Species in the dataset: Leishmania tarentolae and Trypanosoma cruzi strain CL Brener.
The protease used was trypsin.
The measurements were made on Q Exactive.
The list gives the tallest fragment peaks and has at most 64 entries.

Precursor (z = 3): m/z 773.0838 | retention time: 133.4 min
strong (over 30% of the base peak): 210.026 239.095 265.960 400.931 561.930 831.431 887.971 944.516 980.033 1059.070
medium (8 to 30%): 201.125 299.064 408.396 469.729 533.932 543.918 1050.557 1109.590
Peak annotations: 831.43 = y15++ | 887.97 = y16++ +L | 944.52 = y17++ +L | 980.03 = y18++ +A | 1059.07 = y20++ +GT | 1109.59 = y21++ +T | 201.13 = b2 +VT | 1050.56 = y20-NH3++
Likeliest peptide: VTGTALLDAATDEATKSDLLRR (90%)
Monoisotopic mass: 2316.2285 Da; Share of listed intensity explained: 54%; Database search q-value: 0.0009